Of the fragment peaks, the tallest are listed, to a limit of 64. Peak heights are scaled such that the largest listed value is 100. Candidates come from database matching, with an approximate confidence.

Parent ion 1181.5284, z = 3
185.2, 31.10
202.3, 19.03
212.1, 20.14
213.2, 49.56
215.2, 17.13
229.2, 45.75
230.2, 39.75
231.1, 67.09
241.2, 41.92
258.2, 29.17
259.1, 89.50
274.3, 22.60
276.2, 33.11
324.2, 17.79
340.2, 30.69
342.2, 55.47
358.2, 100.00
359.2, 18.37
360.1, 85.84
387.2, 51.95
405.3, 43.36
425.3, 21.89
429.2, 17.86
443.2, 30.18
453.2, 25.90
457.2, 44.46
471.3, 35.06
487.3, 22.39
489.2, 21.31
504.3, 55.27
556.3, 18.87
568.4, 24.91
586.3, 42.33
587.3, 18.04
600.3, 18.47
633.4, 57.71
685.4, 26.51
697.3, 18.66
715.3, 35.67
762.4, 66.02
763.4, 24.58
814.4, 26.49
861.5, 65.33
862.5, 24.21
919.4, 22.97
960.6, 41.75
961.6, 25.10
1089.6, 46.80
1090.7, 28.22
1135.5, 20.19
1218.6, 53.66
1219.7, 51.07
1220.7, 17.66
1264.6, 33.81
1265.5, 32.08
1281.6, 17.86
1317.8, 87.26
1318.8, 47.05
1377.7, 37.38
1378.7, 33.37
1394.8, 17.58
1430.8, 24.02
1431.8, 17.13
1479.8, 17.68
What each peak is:
276.2	y2 +EK
405.3	y3 +E
504.3	y4 +V
633.4	y5 +E
762.4	y6 +E
861.5	y7 +V
960.6	y8 +V
1089.6	y9 +E
1218.6	y10 +E
1317.8	y11 +V
1430.8	y12 +I
1281.6	b10
1394.8	b11 +L
258.2	y2-H2O
487.3	y4-NH3
212.1	b2-H2O
213.2	b2-NH3
1135.5	b9-NH3
1264.6	b10-NH3
202.3	a2
763.4	y6 isotope
862.5	y7 isotope
961.6	y8 isotope
1090.7	y9 isotope
1219.7	y10 isotope
1265.5	b10-NH3 isotope
1318.8	y11 isotope
1431.8	y12 isotope
Plausible peptides: {"QTYENYHSEELTEETEEIVEEVVEEVEEK": "98%"}
Modified residues: none
Explained intensity: 45%
Backbone bonds with an ion: 13 of 28
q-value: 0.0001
Source protein: Centrosome-associated zinc finger protein CP190 (LOC102654083, A0A7M7MQG6)
Residues: 732-760
Taxon: Apis mellifera
Observed mass: 3541.563 Da
Residues whose order the peaks leave open: Q1-E10, T12-E17, E28-K29

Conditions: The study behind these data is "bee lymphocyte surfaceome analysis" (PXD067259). Sample source (organism): Apis mellifera. Recorded for this sample: material: hemocytes; extract: cell-surface tryptic shaving peptides. The sample was digested using trypsin. Setup: Orbitrap Exploris 240, HCD. Fragments were measured at unit resolution, so match them within 0.5 m/z.